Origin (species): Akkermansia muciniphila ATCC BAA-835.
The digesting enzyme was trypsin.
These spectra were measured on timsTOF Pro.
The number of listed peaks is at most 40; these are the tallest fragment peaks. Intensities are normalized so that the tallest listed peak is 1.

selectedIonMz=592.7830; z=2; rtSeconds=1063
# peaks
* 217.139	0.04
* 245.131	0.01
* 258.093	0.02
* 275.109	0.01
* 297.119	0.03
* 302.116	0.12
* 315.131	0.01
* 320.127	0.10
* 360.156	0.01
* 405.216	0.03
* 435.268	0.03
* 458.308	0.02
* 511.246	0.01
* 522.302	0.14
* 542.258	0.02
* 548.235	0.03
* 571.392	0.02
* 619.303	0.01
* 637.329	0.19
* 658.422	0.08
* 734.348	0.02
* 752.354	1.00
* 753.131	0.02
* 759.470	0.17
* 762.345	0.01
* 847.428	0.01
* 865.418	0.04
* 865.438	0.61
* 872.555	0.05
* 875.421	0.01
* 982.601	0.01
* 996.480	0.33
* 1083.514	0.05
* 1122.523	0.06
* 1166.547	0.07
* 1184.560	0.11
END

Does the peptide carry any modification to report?
No, nothing to report.

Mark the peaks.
[(435.268, "y3"), (522.302, "y4"), (637.329, "y5"), (752.354, "y6"), (865.438, "y7"), (996.480, "y8"), (1083.514, "y9"), (542.258, "y9²⁺"), (320.127, "b3"), (548.235, "b5"), (734.348, "y6-H2O"), (847.428, "y7-H2O"), (302.116, "b3-H2O"), (1184.560, "precursor"), (245.131, "internal MI"), (360.156, "internal MID")]

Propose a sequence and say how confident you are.
1. TSMIDDSFIR (99%)

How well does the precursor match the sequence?
m/z (calc) = 592.7844; error = -2.4 ppm.